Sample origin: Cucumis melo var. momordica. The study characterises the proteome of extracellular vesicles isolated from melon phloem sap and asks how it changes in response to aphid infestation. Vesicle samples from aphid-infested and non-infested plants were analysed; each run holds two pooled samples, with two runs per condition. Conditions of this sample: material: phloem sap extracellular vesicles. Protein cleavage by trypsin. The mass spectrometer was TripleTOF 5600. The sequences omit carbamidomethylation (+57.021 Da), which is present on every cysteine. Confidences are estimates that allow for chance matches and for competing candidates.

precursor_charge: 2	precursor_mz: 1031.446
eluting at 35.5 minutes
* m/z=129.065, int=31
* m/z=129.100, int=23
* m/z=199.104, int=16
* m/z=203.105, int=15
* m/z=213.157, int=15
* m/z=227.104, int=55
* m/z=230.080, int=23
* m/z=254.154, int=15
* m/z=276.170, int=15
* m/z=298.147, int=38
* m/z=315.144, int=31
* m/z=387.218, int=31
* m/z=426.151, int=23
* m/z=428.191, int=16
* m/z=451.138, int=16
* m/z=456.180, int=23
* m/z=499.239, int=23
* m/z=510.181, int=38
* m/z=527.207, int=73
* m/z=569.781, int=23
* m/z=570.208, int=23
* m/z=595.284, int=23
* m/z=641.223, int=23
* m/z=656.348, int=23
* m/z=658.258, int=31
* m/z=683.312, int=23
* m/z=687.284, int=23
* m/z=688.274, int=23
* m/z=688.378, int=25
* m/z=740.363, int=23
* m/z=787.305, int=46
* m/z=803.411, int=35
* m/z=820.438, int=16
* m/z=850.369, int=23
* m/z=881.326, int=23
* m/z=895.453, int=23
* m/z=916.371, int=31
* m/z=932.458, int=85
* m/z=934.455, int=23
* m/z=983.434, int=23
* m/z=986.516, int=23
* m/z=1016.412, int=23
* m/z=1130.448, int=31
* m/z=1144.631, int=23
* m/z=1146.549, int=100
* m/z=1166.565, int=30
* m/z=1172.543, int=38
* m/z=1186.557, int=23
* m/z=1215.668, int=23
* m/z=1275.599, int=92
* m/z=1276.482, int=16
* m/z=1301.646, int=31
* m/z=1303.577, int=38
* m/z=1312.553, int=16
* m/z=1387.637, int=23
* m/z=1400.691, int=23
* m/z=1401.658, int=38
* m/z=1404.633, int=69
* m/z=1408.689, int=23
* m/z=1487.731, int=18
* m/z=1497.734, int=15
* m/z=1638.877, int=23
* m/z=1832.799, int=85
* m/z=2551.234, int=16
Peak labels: y10 (1146.549); y11 (1275.599); y16 (1832.799); y8 (932.458); b5 (527.207); y12 (1404.633); PE internal (227.104); b7 (787.305); b5-NH3 (510.181); y7 (803.411); b6 (658.258); b10 (1130.448); y6 (688.378); b2 (230.080); b4 (456.180); b6-NH3 (641.223); y12-NH3 (1387.637)
Likeliest peptide: DNPEAMEEDVEDEVAEIK
Confidence: 0.99
Next best: none in contention
PTMs: none
Chemical formula: C84H132N20O38S
Calculated monoisotopic mass: 2060.8732 Da
Matched intensity: 44%
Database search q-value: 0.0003
Protein: Cell division cycle protein 48-like protein (E5676_scaffold202G00210, A0A5A7VA04)
Order taken from the database: D1-N2, P3-E4, D9-V10, E13-K18